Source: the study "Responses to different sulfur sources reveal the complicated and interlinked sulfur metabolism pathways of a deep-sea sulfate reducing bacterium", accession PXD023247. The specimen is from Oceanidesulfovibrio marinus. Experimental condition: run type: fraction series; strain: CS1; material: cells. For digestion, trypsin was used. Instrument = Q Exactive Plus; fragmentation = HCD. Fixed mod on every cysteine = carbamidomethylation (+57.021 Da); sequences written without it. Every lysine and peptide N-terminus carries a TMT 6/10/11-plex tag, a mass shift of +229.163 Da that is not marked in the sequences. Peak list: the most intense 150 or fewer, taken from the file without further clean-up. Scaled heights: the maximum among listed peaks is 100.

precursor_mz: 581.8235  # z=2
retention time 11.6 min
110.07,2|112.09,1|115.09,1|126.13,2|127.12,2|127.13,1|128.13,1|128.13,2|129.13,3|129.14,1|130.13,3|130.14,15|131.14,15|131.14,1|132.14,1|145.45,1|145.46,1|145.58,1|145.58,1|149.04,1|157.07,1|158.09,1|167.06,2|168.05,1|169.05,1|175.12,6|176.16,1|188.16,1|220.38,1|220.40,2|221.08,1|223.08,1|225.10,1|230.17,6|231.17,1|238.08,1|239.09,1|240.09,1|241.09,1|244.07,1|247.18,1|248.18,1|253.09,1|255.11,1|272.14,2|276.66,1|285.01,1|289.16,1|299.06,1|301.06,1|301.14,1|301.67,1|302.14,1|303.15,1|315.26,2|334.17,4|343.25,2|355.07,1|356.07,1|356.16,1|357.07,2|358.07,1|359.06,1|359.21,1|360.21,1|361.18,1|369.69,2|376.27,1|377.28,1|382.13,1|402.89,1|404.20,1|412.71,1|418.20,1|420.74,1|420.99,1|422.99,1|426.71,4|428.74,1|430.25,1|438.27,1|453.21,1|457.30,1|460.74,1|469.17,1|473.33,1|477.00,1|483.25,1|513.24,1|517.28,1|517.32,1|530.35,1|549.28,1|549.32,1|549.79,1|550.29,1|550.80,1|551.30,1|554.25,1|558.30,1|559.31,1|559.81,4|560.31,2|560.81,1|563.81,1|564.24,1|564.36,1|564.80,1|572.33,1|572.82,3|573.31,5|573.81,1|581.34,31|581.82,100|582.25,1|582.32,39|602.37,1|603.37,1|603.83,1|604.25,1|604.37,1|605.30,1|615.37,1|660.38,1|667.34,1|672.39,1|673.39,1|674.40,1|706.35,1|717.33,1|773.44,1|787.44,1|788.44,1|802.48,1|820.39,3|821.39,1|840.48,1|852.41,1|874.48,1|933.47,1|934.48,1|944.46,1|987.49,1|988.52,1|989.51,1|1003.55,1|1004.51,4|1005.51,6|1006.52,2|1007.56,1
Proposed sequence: LNTGGTTNR
Confidence in the match: 0.99
Modified residues: only the fixed ones; Theoretical neutral mass: 1161.6305 Da; Error: +1.7 ppm; Share of listed intensity explained: 65%; Cleavages seen: 8 of 8; Neutral mass: 1161.632 Da; Stretches of unproven order: none
Peak assignments: y1+ +R = 175.12, y2+ +N = 289.16, y6+ = 605.30, y7+ +T = 706.35, y8+ +N = 820.39, b1+ +L = 343.25, b2+ +N = 457.30, b4+ +TG = 615.37, b5+ +G = 672.39, b6+ +T = 773.44, b7+ +T = 874.48, b8+ +N = 988.52, y1-NH3+ = 158.09, y2-NH3+ = 272.14, a1+ = 315.26, a3+ = 530.35, precursor-H2O++ = 572.82, precursor-NH3++ = 573.31, precursor++ = 581.82, imm(R-NH3) = 112.09, cleaved tag = 230.17, reporter = 126.13, reporter = 127.12, reporter = 127.13, reporter = 128.13, reporter = 128.13, reporter = 129.13, reporter = 129.14, reporter = 130.13, reporter = 130.14, reporter = 131.14, reporter = 131.14, reporter isotope = 132.14, cleaved tag isotope = 231.17, precursor-NH3++ isotope = 573.81, precursor++ isotope = 582.32, b5+ isotope = 673.39, y8+ isotope = 821.39, b8+ isotope = 989.51